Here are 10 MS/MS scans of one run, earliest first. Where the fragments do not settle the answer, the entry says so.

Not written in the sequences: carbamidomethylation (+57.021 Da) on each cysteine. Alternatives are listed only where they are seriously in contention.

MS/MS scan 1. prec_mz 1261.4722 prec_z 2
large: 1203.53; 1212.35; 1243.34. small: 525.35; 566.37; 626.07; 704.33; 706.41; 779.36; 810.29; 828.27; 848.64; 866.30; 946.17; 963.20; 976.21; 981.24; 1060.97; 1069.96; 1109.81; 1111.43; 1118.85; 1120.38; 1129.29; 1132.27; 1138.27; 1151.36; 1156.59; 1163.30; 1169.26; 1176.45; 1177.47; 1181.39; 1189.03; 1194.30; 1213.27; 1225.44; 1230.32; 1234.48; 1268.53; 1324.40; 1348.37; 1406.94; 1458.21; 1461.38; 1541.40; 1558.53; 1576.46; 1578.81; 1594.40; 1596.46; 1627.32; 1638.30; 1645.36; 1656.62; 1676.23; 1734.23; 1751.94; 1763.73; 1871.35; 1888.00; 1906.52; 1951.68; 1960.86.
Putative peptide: SPTPSTTSS(ph)PCASEADSGEEECR
ID confidence: 50%
Not ruled out: SPTPSTTSSPCAS(ph)EADSGEEECR (confidence 35%); SPTPSTTS(ph)SPCASEADSGEEECR (confidence 5%)
Same sequence; the site is what is uncertain.
Peaks accounted for (first sequence):
- 704.33: y5-H2O
- 779.36: y6
- 828.27: b9-H3PO4
- 866.30: y7
- 981.24: y8
- 1069.96: y20-H3PO4^2+
- 1109.81: y20-H2O^2+
- 1118.85: y20^2+
- 1120.38: y21-H3PO4^2+
- 1156.59: b12-H3PO4
- 1169.26: y21^2+ or y22-H3PO4^2+
- 1181.39: y10
- 1212.35: precursor-H3PO4^2+
- 1243.34: b13-H3PO4
- 1268.53: y11
- 1541.40: b15
- 1558.53: b16-H3PO4
- 1596.46: y14
- 1656.62: b16
- 1763.73: y15
- 1951.68: y17
- 1960.86: b20-H3PO4

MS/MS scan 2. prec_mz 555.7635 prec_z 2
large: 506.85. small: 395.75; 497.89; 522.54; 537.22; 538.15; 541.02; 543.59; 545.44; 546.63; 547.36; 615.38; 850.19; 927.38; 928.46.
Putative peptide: not identified

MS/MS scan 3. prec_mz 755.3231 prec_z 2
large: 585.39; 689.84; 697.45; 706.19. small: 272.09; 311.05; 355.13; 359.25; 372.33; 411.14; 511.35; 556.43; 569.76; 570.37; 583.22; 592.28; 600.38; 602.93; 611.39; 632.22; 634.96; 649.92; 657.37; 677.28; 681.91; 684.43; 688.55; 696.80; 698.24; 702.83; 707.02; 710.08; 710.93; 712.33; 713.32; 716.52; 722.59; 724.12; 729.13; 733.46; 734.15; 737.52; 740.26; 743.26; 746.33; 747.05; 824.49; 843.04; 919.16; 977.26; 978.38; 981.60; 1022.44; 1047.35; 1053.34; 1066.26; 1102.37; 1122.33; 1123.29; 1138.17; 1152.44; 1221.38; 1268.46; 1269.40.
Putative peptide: IQLCQDS(ph)PESPR
ID confidence: 98%
Peaks accounted for:
- 272.09: y2
- 355.13: b3
- 359.25: y3
- 585.39: y5
- 634.96: y10^2+
- 649.92: y11-H3PO4^2+
- 706.19: precursor-H3PO4^2+
- 740.26: b6-H2O
- 746.33: precursor-H2O^2+
- 977.26: y8-H2O
- 978.38: y8-NH3
- 1022.44: b8
- 1053.34: b9-H3PO4
- 1221.38: b10-NH3
- 1268.46: y10
- 1269.40: y10 M+1

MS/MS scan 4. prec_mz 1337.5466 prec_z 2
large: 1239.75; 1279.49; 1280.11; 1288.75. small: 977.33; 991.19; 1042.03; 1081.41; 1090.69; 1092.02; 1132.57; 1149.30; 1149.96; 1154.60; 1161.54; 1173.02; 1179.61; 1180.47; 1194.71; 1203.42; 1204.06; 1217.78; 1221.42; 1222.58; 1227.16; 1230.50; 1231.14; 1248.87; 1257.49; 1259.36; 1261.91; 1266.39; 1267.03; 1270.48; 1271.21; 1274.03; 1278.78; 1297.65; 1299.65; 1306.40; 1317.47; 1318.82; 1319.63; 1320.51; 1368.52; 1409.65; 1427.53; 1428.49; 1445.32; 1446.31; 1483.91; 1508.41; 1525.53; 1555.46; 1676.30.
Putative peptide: TS(ph)PEPQRENAS(ph)PAPGTTAEEAMSR
ID confidence: 80%
Not ruled out: T(ph)SPEPQRENAS(ph)PAPGTTAEEAMSR (confidence 5%)
Same sequence; the site is what is uncertain.
Peaks accounted for (first sequence):
- 1149.30: y11
- 1203.42: y22^2+ or y12-NH3
- 1259.36: b11-H3PO4
- 1288.75: precursor-H3PO4^2+
- 1317.47: y13
- 1427.53: b13-H3PO4
- 1525.53: b13

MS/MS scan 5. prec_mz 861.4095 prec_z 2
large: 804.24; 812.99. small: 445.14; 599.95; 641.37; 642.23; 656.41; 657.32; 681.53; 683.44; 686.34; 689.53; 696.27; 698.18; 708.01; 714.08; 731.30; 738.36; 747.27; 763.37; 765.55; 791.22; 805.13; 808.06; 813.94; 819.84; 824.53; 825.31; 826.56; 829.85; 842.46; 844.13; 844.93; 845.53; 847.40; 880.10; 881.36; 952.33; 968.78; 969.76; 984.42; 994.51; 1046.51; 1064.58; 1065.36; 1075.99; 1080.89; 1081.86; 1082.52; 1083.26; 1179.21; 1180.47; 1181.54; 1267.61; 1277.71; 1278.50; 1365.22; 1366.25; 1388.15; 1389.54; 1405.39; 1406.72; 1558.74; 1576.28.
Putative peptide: TQQSPVSNGS(ph)PELGIK
ID confidence: 99%
Peaks accounted for:
- 445.14: b4
- 641.37: b6
- 656.41: y6
- 657.32: y6 M+1
- 747.27: y14^2+
- 824.53: b8-H2O
- 825.31: b8-NH3
- 842.46: b8
- 881.36: b9-H2O
- 994.51: y9
- 1064.58: y10-NH3
- 1065.36: b11-H3PO4
- 1082.52: y11-H3PO4
- 1180.47: y11
- 1277.71: y12
- 1558.74: b15-NH3

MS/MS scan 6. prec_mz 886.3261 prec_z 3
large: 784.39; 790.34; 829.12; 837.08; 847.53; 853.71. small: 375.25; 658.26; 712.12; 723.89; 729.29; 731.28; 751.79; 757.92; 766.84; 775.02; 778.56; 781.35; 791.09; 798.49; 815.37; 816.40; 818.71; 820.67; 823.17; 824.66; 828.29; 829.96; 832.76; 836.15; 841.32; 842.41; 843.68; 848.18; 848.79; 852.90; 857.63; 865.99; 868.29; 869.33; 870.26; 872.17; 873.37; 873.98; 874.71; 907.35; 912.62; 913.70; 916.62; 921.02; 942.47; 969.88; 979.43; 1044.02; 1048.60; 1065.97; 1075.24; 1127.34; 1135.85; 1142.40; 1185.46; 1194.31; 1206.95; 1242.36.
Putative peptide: (ac)-MDPSETAALHHCS(ph)ADSS(ph)PADEAR
ID confidence: 65%
Not ruled out: (ac)-MDPSET(ph)AALHHCSADSS(ph)PADEAR (confidence 15%); (ac)-MDPSETAALHHCS(ph)ADS(ph)SPADEAR (confidence 5%); (ac)-MDPS(ph)ETAALHHCSADSS(ph)PADEAR (confidence 5%)
Same sequence; the site is what is uncertain.
Peaks accounted for (first sequence):
- 375.25: y3
- 658.26: y6
- 731.28: b13-H3PO4^2+
- 766.84: b14-H3PO4^2+
- 790.34: y21^3+
- 824.66: b15-H3PO4^2+
- 829.12: y22^3+
- 841.32: y14-H2O^2+
- 853.71: precursor-H3PO4^3+
- 868.29: b16-H3PO4^2+
- 873.37: b15^2+
- 942.47: y16^2+
- 979.43: y18-H3PO4^2+
- 1044.02: y19-H3PO4^2+
- 1242.36: y22^2+ or b22^2+

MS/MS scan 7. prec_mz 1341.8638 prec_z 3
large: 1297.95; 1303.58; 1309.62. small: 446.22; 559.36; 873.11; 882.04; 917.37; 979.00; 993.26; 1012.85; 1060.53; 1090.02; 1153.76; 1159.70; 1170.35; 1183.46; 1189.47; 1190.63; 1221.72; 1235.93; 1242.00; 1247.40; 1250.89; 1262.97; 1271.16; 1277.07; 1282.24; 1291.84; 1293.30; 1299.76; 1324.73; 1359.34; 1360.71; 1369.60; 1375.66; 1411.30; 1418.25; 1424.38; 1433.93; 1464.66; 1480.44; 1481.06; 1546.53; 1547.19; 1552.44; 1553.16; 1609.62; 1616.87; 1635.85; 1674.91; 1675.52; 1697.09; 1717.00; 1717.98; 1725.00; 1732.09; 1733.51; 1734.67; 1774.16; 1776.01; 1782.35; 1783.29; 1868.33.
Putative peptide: SDQEPTEQEDEQEGDNAS(ph)LS(ph)SRELEEQEDLSSPR
ID confidence: 30%
Not ruled out: SDQEPTEQEDEQEGDNAS(ph)LSS(ph)RELEEQEDLSSPR (confidence 25%); SDQEPTEQEDEQEGDNASLS(ph)S(ph)RELEEQEDLSSPR (confidence 10%); S(ph)DQEPTEQEDEQEGDNAS(ph)LSSRELEEQEDLSSPR (confidence 5%)
Same sequence; the site is what is uncertain.
Peaks accounted for (first sequence):
- 446.22: y4
- 559.36: y5
- 1060.53: y9
- 1189.47: y10
- 1242.00: y32-H3PO4^3+
- 1309.62: precursor-H3PO4^3+
- 1418.25: b24^2+
- 1433.93: b25-H3PO4^2+
- 1547.19: b26^2+
- 1734.67: y29^2+

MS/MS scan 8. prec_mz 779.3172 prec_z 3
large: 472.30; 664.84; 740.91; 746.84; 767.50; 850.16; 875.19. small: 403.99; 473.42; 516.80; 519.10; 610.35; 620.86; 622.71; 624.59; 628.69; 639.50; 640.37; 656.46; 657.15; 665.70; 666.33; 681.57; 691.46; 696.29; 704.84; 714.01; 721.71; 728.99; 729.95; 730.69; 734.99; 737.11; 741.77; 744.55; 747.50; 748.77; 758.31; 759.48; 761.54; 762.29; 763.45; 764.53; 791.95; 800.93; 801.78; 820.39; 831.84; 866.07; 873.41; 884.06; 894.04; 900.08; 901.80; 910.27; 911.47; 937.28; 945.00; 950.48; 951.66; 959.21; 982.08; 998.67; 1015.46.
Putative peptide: (ac)-MFDTTPHSGRSS(ph)PSSS(ph)PSLR
ID confidence: 55%
Not ruled out: (ac)-MFDTTPHSGRS(ph)SPSSS(ph)PSLR (confidence 20%); (ac)-MFDTTPHS(ph)GRSSPSSS(ph)PSLR (confidence 5%); (ac)-MFDTTPHSGRSS(ph)PSS(ph)SPSLR (confidence 5%)
Same sequence; the site is what is uncertain.
Peaks accounted for (first sequence):
- 472.30: y4
- 473.42: y4 M+1
- 519.10: b4-H2O
- 664.84: b12-H3PO4^2+
- 714.01: b12^2+
- 746.84: precursor-H3PO4^3+
- 762.29: b13^2+
- 850.16: y15^2+
- 884.06: b16-H3PO4^2+
- 901.80: y17-H3PO4^2+
- 910.27: y8
- 959.21: b8

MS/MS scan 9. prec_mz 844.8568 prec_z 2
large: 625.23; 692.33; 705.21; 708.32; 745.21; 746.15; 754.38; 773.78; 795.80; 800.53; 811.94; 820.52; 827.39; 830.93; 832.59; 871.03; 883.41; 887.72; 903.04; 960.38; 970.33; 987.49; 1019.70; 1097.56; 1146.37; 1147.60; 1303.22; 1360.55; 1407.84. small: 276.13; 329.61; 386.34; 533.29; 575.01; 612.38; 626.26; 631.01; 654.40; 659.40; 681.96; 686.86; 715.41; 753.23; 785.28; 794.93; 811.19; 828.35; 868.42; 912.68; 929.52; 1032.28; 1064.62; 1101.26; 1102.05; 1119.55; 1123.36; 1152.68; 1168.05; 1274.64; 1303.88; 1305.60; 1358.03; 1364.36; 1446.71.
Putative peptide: DMHAAVT(ph)PESAIGFY
ID confidence: 99%
Peaks accounted for:
- 625.23: b6
- 626.26: b6 M+1
- 705.21: b14-H3PO4^2+
- 708.32: b7-H3PO4
- 754.38: b14^2+
- 795.80: precursor-H3PO4^2+
- 883.41: y8
- 1032.28: b9
- 1305.60: y12
- 1360.55: b13

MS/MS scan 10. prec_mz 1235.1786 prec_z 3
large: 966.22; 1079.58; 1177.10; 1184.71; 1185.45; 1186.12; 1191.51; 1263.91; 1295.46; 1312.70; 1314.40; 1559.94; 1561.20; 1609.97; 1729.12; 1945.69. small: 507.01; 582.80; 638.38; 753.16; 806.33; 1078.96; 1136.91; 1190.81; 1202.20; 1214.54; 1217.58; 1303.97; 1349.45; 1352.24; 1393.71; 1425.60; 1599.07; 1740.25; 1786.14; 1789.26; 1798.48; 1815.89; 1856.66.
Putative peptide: S(ph)AFKLDSDS(ph)DEEDAQFFSMASGVPQTPAPEPSR
ID confidence: 25%
Not ruled out: S(ph)AFKLDS(ph)DSDEEDAQFFSMASGVPQTPAPEPSR (confidence 25%); SAFKLDS(ph)DS(ph)DEEDAQFFSMASGVPQTPAPEPSR (confidence 15%); S(ph)AFKLDSDSDEEDAQFFS(ph)MASGVPQTPAPEPSR (confidence 5%)
Same sequence; the site is what is uncertain.
Peaks accounted for (first sequence):
- 507.01: b9-H3PO4^2+
- 638.38: y6-H2O
- 753.16: y7
- 806.33: y16^2+
- 1079.58: y10
- 1186.12: b21-H3PO4^2+
- 1191.51: b20^2+
- 1214.54: b22-H3PO4^2+
- 1217.58: y12-H2O
- 1263.91: b23-H3PO4^2+ or b22^2+
- 1303.97: b23-H2O^2+
- 1312.70: b24-H3PO4^2+ or b23^2+
- 1393.71: y14
- 1425.60: b25^2+
- 1559.94: b28^2+ or b29-H3PO4^2+
- 1798.48: b15
- 1945.69: b16

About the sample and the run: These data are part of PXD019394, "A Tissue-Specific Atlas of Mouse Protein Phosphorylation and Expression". Biological source: Mus musculus. Part of a tissue atlas of mouse protein expression and phosphorylation across nine tissues. These runs hold brain protein expression profiled by GeLC-MS, with 12 gel slices, and testis phosphoproteome profiled by SCX fractionation and IMAC enrichment, with 12 fractions each injected twice. Sample details: run type: fraction series; material: testis; extract: phosphopeptides, SCX-IMAC enrichment; fraction: 4. The proteins underwent trypsin digestion. Measured on LTQ Orbitrap (CID). Fragments were measured at unit resolution, so match them within 0.5 m/z.